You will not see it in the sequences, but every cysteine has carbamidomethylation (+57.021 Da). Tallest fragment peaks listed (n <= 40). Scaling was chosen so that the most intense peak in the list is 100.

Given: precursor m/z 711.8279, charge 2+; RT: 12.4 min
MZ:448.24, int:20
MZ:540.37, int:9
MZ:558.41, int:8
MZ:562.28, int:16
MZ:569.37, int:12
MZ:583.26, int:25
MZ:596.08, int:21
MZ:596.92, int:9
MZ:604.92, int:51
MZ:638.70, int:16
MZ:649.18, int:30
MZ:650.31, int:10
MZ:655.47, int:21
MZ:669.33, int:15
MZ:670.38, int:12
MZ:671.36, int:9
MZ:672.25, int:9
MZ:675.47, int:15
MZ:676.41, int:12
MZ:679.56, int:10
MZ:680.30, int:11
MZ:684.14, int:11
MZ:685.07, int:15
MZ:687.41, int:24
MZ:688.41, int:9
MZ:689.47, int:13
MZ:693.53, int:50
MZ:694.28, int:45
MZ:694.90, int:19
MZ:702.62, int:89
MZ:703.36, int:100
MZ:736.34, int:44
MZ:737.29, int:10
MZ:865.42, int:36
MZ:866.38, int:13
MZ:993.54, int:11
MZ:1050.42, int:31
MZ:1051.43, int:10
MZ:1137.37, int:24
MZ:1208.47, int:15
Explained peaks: [(448.24, "y4"), (562.28, "y5 +N"), (649.18, "y6 +S"), (736.34, "y7 +S"), (865.42, "y8 +E"), (993.54, "y9 +Q"), (1050.42, "y10 +G"), (1137.37, "y11 +S"), (569.37, "y11(2+)"), (1208.47, "y12 +A"), (604.92, "y12(2+)"), (655.47, "y13(2+) +T"), (558.41, "b6"), (687.41, "b7 +E"), (540.37, "b6-H2O"), (669.33, "b7-H2O"), (702.62, "precursor-H2O(2+)"), (650.31, "y6 isotope"), (688.41, "b7 isotope"), (737.29, "y7 isotope"), (866.38, "y8 isotope"), (1051.43, "y10 isotope")]
Top hit: LTASGQESSNGTDR
Estimated probability: 99%
Modifications: none
Elemental formula: C54H91N19O26
Monoisotopic mass: 1421.6383 Da
Precursor mass error: +2.1 ppm
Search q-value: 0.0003
Order not shown by the fragments: G11-R14

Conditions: Sample details: run type: standard; material: synthetic tryptic peptide pool. Fragmentation was carried out by CID, with Orbitrap Fusion ETD as the instrument. Expect fragment mass errors of up to 0.5 m/z. The sample consists of synthetic peptides.